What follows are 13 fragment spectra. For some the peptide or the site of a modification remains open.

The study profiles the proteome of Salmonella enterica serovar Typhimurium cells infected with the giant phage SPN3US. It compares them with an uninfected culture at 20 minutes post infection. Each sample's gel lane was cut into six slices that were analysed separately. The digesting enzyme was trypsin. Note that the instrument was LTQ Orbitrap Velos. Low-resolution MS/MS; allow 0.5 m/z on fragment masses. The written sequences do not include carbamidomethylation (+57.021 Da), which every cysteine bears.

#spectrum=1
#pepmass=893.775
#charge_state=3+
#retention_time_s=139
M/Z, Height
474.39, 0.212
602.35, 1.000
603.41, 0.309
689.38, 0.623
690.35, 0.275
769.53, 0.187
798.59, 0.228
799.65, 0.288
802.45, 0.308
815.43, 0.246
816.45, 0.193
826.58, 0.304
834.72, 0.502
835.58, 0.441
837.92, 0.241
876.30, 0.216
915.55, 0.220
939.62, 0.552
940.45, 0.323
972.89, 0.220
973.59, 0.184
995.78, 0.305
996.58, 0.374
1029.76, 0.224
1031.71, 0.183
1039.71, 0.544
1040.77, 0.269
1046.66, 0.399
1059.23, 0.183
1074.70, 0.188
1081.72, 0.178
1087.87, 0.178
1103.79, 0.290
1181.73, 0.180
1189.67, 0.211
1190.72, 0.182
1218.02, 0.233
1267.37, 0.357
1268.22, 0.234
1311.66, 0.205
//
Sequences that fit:
  TICAGNVVTGEMCEELILSGADIVK: strong, 90%
Matched intensity: 51%
Observed mass: 2678.303 Da
Peak identities:
y6: 602.35
y7: 689.38
b17^2+: 939.62
b19^2+: 1039.71
b24^2+: 1267.37
y6 13C: 603.41
y8: 802.45
b18^2+: 995.78
b15^2+: 826.58
b21^2+: 1103.79
y7 13C: 690.35
b8: 815.43
b23^2+: 1218.02
y9: 915.55
y4: 474.39
b10 or y18-18^2+: 973.59
b20-18^2+: 1059.23

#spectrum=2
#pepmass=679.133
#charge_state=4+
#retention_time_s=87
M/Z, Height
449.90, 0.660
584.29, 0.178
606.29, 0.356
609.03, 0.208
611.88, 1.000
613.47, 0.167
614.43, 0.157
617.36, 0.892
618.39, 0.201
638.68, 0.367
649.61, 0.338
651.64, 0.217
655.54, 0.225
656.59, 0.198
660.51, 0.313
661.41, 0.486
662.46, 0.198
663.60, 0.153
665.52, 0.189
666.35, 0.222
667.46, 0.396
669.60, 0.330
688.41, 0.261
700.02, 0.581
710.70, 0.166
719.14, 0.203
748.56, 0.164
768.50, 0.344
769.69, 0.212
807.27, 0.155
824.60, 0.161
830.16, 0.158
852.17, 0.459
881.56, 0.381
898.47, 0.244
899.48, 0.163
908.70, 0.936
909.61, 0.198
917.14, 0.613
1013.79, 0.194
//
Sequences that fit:
  LEEVIALLPGAERPTILPLAGEQQR: very strong, 99%
Matched intensity: 58%
Observed mass: 2712.503 Da
Peak identities:
y17^3+: 611.88
b17^2+: 908.70
y5: 617.36
y8^2+: 449.90
y17^2+: 917.14
b16^2+: 852.17
b8: 881.56
b7: 768.50
y18^3+: 649.61
y6: 688.41
y8: 898.47
b6: 655.54
b7 13C: 769.69
b19^2+: 1013.79
b5: 584.29
y11^2+: 613.47
y21^3+: 748.56
y8 13C: 899.48
y23^3+: 824.60

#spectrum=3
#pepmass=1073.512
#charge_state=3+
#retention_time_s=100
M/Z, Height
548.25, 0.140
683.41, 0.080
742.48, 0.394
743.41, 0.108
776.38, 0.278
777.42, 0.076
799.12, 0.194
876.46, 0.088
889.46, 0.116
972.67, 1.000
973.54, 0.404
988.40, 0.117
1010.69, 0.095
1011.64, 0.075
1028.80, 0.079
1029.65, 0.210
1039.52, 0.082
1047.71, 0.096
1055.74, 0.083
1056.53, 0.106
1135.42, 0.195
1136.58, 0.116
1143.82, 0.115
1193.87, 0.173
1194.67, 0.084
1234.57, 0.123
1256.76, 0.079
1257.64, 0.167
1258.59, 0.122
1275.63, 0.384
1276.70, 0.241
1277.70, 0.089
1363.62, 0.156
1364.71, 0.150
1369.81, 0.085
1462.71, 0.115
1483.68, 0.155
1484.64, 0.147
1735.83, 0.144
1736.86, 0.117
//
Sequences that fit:
  EQEGYLLTLDIPSYLPVM(+15.99)TYCDNQALR: strong, 90%
Matched intensity: 53%
Observed mass: 3217.514 Da
Peak identities:
y16^2+: 972.67
y12^2+: 742.48
b11: 1275.63
b11 13C: 1276.70
y13^2+: 799.12
y20^2+: 1193.87
b11-18: 1257.64
y12: 1483.68
y12 13C: 1484.64
b15: 1735.83
b11-18 13C: 1258.59
b15 13C: 1736.86
b9: 1047.71
y7: 876.46
y8: 1039.52
y17^2+: 1028.80

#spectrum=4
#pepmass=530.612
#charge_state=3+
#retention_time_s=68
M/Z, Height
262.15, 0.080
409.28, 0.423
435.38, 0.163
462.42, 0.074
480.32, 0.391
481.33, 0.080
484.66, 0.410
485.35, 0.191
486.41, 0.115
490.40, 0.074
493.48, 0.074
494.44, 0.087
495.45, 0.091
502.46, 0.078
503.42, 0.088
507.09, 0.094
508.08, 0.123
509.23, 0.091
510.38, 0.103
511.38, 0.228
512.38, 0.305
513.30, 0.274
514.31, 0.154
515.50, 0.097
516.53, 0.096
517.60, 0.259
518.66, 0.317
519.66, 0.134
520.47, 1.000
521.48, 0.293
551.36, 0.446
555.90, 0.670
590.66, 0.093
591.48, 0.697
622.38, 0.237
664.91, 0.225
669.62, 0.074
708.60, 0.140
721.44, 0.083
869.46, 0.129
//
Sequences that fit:
  APQSATEIAVAAAFSR: strong, 90%
Matched intensity: 62%
Observed mass: 1588.814 Da
Peak identities:
b11^2+: 520.47
b13^2+: 591.48
b12^2+: 555.90
y5: 551.36
y3: 409.28
b10^2+: 484.66
y4: 480.32
y6: 622.38
b11-18^2+: 511.38
b14^2+: 664.91
b9^2+: 435.38
b15^2+: 708.60
b9: 869.46
y7: 721.44
y2: 262.15
y4 13C: 481.33
y4-18: 462.42

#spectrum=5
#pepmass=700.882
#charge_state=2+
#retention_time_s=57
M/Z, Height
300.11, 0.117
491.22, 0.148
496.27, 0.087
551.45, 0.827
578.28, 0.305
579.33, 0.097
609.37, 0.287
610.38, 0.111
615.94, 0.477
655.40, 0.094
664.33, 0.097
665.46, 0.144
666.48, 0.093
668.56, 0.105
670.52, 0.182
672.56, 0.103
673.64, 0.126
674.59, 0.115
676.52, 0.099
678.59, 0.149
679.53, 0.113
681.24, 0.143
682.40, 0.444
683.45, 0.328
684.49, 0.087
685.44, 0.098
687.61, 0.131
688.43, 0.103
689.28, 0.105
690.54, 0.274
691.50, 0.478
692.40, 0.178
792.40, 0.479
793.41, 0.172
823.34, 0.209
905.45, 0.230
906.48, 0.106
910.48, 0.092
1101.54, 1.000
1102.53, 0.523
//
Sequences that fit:
  GIEPVITLSSGEAK: very strong, 99%
Matched intensity: 59%
Observed mass: 1399.749 Da
Peak identities:
y11: 1101.54
y11^2+: 551.45
y11 13C: 1102.53
y8: 792.40
y12^2+: 615.94
y6: 578.28
b6: 609.37
y9: 905.45
b8: 823.34
y8 13C: 793.41
y5: 491.22
b3: 300.11
b6 13C: 610.38
y9 13C: 906.48
y13^2+: 672.56
y6 13C: 579.33
b9: 910.48
b5: 496.27

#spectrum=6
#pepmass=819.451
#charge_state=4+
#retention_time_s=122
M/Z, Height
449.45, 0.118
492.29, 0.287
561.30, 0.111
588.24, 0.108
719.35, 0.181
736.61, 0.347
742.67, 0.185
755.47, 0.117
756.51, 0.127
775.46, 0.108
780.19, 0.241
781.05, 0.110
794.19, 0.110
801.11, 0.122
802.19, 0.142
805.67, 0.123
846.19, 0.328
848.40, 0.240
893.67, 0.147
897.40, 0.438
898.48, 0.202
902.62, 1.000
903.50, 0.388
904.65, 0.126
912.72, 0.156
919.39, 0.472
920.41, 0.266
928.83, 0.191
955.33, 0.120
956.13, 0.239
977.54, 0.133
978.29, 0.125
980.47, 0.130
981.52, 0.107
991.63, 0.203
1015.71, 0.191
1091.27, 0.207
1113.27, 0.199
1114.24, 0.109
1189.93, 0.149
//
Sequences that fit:
  SSQEAGIGIIHQELNLIPQLTIAENIFLGR: strong, 90%
Matched intensity: 41%
Observed mass: 3273.775 Da
Peak identities:
b17^2+: 902.62
y8: 919.39
y13^2+: 736.61
b16^2+: 846.19
y4: 492.29
y8 13C: 920.41
y7: 848.40
b21-18^2+: 1113.27
y6: 719.35
b17-18^2+: 893.67

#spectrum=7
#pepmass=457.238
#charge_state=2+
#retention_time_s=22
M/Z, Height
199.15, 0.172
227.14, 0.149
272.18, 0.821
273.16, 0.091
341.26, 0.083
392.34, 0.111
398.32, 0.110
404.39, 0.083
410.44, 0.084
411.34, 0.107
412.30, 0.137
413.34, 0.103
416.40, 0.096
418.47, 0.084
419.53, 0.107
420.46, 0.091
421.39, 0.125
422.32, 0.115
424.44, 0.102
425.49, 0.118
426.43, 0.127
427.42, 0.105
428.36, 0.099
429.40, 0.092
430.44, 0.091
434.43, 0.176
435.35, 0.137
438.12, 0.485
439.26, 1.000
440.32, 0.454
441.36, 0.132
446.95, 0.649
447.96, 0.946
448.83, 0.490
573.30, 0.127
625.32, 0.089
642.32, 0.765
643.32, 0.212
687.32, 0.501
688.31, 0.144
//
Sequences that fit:
  ILNGEDPR: strong, 95%
Matched intensity: 42%
Observed mass: 912.461 Da
Peak identities:
p-18^2+: 447.96
y2: 272.18
b6: 642.32
y6: 687.32
b6 13C: 643.32
a2: 199.15
b2: 227.14
y6 13C: 688.31
y5: 573.30
b4: 398.32
b6-17: 625.32
b3: 341.26

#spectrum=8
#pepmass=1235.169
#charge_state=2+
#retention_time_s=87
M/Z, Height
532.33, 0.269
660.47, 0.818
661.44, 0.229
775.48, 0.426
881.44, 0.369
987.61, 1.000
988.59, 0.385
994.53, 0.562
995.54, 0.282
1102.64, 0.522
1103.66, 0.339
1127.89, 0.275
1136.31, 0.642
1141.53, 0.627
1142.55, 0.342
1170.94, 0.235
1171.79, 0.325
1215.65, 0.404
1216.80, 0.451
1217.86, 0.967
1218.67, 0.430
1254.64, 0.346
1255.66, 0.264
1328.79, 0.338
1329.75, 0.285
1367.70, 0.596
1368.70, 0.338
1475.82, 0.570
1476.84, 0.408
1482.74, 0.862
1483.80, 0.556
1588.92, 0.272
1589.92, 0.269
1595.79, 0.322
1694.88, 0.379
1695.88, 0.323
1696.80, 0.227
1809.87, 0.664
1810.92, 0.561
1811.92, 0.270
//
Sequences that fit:
  VVSGGTENHLFLLDLVDKNLTGK: very strong, 99%
Matched intensity: 82%
Observed mass: 2468.323 Da
Peak identities:
y9: 987.61
b14: 1482.74
y6: 660.47
b17: 1809.87
y21^2+: 1136.31
b11: 1141.53
b13: 1367.70
y13: 1475.82
b10: 994.53
b17 13C: 1810.92
b14 13C: 1483.80
y10: 1102.64
y7: 775.48
y13 13C: 1476.84
y11: 1215.65
y9 13C: 988.59
b16: 1694.88
b9: 881.44
b12: 1254.64
b11 13C: 1142.55
y10 13C: 1103.66
y12: 1328.79
b13 13C: 1368.70
b16 13C: 1695.88
b15: 1595.79
y12 13C: 1329.75
b10 13C: 995.54
y14: 1588.92
y5: 532.33
y14 13C: 1589.92
b12 13C: 1255.66
y6 13C: 661.44

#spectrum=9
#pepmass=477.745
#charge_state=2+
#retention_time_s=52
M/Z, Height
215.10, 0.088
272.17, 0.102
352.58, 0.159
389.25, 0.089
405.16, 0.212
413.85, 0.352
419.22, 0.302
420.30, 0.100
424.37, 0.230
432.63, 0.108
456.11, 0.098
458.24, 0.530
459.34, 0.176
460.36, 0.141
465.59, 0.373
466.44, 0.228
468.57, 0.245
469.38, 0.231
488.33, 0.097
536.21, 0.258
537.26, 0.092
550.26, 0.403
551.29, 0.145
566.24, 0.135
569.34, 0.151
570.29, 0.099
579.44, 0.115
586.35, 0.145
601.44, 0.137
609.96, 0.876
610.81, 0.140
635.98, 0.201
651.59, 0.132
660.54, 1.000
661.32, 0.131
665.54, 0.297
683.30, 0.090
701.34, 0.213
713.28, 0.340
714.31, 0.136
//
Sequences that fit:
  GALYMFPR: very strong, 99%
Matched intensity: 31%
Observed mass: 953.475 Da
Peak identities:
y4: 550.26
y6^2+: 413.85
y5: 713.28
y3: 419.22
b5: 536.21
p-18^2+: 468.57
b4: 405.16
y4 13C: 551.29
y5 13C: 714.31
y2: 272.17
y3 13C: 420.30
b5 13C: 537.26
b6: 683.30

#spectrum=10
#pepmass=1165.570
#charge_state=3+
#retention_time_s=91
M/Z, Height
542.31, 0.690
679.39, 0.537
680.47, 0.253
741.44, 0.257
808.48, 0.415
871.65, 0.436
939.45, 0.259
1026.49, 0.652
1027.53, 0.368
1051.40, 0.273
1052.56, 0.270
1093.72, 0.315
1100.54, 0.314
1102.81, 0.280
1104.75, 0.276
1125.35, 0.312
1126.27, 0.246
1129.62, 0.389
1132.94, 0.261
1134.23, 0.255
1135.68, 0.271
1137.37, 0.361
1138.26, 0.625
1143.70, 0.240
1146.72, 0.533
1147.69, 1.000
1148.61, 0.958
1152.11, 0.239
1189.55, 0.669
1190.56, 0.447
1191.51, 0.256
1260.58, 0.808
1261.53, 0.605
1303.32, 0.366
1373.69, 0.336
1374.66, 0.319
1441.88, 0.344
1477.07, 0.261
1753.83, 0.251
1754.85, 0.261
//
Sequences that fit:
  VVEGTQFECLKDTFVGPTLIAYSMEHPGAAAR: strong, 90%
Matched intensity: 52%
Observed mass: 3493.688 Da
Peak identities:
y12: 1260.58
y6: 542.31
y11: 1189.55
y10: 1026.49
y12 13C: 1261.53
y7: 679.39
y11 13C: 1190.56
y17^2+: 871.65
y8: 808.48
y10 13C: 1027.53
y24^2+: 1303.32
y13: 1373.69
y13 13C: 1374.66
y21^2+: 1102.81
b15 13C: 1754.85
y31^3+: 1132.94
b26^2+: 1477.07
y9: 939.45
y7 13C: 680.47
b15: 1753.83

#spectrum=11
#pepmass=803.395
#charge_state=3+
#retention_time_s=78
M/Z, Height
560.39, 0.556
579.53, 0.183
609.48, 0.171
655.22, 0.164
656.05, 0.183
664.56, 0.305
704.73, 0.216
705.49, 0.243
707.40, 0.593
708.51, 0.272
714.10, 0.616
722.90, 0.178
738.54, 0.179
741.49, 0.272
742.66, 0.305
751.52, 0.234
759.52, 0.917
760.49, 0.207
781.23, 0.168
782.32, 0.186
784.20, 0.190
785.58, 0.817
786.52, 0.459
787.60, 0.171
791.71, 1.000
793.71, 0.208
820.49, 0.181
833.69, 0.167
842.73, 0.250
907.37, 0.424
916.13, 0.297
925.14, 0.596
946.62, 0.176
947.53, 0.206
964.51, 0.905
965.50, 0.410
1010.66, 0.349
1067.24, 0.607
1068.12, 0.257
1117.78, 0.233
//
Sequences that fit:
  DHGSLVSLSNFSTVGSLM(+15.99)GNLTR: strong, 90%
Matched intensity: 46%
Observed mass: 2407.163 Da
Peak identities:
y9: 964.51
b21^2+: 1067.24
b18^2+: 925.14
y6: 707.40
y5: 560.39
y8: 907.37
y9 13C: 965.50
b20^2+: 1010.66
b18-18^2+: 916.13
y6 13C: 708.51
b15^2+: 751.52
b22^2+: 1117.78
y9-17: 947.53
b11^2+: 579.53
y7: 820.49
b14^2+: 722.90
b6: 609.48

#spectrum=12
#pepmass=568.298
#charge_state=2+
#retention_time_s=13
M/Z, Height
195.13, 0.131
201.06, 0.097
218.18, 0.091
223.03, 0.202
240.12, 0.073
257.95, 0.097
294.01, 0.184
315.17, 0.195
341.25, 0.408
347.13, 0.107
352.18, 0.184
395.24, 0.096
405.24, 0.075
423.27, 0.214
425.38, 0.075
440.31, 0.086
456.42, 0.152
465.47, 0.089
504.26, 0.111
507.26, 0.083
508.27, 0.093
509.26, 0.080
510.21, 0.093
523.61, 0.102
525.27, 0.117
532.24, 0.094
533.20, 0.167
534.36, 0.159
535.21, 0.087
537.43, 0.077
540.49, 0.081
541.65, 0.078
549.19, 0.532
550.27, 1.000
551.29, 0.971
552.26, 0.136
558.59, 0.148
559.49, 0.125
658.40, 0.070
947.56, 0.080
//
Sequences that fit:
  TSSTTQANVVK: weak, 60%
Observed mass: 1134.581 Da
Peak identities:
y9: 947.56
y6: 658.40

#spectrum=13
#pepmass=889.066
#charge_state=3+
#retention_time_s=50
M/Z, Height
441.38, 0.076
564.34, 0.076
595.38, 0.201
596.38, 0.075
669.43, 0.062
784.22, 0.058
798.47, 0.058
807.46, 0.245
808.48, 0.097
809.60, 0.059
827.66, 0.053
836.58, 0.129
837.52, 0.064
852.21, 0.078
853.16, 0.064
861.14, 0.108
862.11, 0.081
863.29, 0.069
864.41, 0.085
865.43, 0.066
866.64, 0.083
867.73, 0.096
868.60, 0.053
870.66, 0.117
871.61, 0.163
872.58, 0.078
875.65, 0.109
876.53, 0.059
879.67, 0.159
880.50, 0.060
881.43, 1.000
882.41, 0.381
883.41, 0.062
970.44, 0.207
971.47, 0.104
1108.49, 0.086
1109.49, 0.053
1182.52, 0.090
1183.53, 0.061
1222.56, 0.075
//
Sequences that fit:
  M(+15.99)KDQLSNSQTFM(+15.99)GGNIPGYSSTNR: strong, 90%
Matched intensity: 41%
Observed mass: 2664.176 Da
Peak identities:
y8: 881.43
y8 13C: 882.41
b15^2+: 836.58
y10: 1108.49
y8-17 or y16-18^2+: 864.41
y8^2+: 441.38
y5: 564.34
y12: 1222.56
y7: 784.22
y10 13C: 1109.49